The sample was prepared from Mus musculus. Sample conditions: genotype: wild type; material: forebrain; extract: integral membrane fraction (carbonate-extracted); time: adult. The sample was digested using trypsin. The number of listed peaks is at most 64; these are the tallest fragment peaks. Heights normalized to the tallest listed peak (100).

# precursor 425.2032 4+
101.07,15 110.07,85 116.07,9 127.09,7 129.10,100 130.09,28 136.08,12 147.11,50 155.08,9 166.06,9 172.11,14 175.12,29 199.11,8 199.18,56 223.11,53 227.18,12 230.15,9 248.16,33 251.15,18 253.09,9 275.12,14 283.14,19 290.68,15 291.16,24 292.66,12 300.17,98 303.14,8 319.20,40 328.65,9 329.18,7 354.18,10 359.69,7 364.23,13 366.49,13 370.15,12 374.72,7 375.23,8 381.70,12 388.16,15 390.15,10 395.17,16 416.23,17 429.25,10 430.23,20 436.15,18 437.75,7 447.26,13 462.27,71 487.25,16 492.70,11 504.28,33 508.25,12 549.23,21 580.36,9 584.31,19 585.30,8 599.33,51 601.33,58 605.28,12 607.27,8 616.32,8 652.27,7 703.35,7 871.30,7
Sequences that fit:
1. LIHHDSKC[Trioxidation]DPGQATK (0.85)
Modifications: trioxidation on C8
Calculated monoisotopic mass: 1696.7839 Da
Precursor mass error: -0.1 ppm
Cleavages seen: 12 of 14
Protein's organism: Mus musculus
Precursor neutral mass: 1696.784 Da
Order not fixed by the main ion series: C8-D9
Ion assignments:
129.10 y1-H2O
110.07 imm. H
601.33 y6
199.18 a2
147.11 y1
319.20 y3
504.28 y5
248.16 y2
130.09 y1-NH3
549.23 b9++
430.23 y4-NH3
283.14 internal PGQ
584.31 y6-NH3
251.15 b4++
416.23 b7++
487.25 y5-NH3
101.07 imm. Q
275.12 internal HH
366.49 b9+++
364.23 b3
447.26 y4
292.66 y6-NH3++
227.18 b2
390.15 internal HHD
354.18 internal PGQA
429.25 y4-H2O
116.07 y2-NH3++
155.08 internal PG
230.15 y2-H2O
253.09 internal HD
616.32 b5
127.09 internal PG-CO
703.35 b6